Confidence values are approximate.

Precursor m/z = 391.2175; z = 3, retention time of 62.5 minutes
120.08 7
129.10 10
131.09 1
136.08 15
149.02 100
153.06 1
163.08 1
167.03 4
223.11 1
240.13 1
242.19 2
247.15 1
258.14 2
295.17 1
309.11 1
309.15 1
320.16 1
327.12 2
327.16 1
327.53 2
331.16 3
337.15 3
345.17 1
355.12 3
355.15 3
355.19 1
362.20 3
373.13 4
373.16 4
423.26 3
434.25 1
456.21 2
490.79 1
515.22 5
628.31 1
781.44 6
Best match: KESQYIKYL
Probability: 90%
Molecular formula: C55H86N12O16
Calculated monoisotopic mass: 1170.6285 Da
Error: +1.9 ppm
Share of listed intensity explained: 13%
From protein: Amyloid beta A4 precursor protein-binding family B member 1-interacting protein (APBB1IP, Q7Z5R6)
Protein's organism: Homo sapiens
Peak annotations:
- y(2), 295.17
- y(3), 423.26
- b(2), 258.14
- b(3), 345.17
- b(2)-H2O, 240.13
- b(3)-H2O, 327.16
- b(4)-NH3, 456.21
- Y immonium, 136.08

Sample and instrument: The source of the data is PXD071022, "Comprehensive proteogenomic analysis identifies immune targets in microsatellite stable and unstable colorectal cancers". Source species: Homo sapiens. Sample conditions: material: primary tumor tissue (sigmoid colon); clinical group: colon adenocarcinoma; extract: HLA class I peptides (W6/32 immunoprecipitation). Protease: none. Source instrument: Orbitrap Ascend.